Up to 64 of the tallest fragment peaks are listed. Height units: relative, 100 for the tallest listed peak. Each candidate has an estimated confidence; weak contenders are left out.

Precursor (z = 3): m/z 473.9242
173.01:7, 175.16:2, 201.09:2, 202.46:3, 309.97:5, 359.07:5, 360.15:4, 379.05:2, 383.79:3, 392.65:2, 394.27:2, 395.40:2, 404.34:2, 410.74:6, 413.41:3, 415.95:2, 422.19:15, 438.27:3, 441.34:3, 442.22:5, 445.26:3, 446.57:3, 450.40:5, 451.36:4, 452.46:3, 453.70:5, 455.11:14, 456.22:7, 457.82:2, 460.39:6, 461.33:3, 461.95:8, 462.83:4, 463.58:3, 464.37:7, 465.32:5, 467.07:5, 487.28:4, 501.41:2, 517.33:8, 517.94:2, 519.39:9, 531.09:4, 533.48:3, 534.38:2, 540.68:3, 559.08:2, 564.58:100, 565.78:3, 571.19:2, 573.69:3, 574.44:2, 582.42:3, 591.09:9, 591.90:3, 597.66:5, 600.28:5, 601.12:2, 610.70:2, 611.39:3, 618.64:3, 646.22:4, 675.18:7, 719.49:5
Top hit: none found
Observed mass: 1418.751 Da

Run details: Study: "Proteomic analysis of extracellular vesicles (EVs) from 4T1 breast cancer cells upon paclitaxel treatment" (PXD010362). Sample: Mus musculus. Sample conditions: strain: 4T1; material: extracellular vesicles; treatment: vehicle (cremophor); time: 72 h; medium: EV-depleted medium with 5% FBS. The instrument used was LTQ Orbitrap Elite. Low-resolution MS/MS; allow 0.5 m/z on fragment masses.